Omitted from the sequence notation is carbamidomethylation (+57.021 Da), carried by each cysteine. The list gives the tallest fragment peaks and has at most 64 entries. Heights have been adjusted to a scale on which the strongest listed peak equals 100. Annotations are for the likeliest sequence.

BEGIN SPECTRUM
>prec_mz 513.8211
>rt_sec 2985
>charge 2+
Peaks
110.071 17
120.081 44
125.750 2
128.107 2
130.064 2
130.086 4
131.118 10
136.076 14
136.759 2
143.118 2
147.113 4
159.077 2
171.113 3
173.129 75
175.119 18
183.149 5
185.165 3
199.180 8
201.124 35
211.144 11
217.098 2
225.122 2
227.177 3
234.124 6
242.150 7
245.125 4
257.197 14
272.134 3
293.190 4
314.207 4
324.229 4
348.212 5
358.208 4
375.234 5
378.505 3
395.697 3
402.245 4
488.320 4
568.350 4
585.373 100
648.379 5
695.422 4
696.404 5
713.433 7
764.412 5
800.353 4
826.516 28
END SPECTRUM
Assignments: 175.119 [y1] | 375.234 [y3] | 488.320 [y4] | 585.373 [y5] | 293.190 [y5^2] | 713.433 [y6] | 826.516 [y7] | 201.124 [b2] | 314.207 [b3] | 245.125 [y2-17] | 358.208 [y3-17] | 568.350 [y5-17] | 695.422 [y6-18] | 696.404 [y6-17] | 348.212 [y6-18^2] | 173.129 [a2] | 183.149 [int(PL-28)] | 199.180 [int(IL-28)] | 211.144 [int(PL)] | 227.177 [int(IL)] | 242.150 [int(LQ)] | 324.229 [int(PLL)]
Putative IDs:
* SILQPLLSR - 0.99
PTMs: none; Molecular formula: C46H83N13O13; Error: +4.2 ppm; Explained intensity: 68%; Cleavages seen: 6 of 8; Observed mass: 1025.628 Da; Residues whose order the peaks leave open: S1-I2, L7-S8

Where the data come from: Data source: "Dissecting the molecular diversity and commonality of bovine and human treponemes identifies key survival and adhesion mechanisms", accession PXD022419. The sample: organism: Treponema pedis; material: cell pellet. Cleaved with trypsin. Measured on Q Exactive.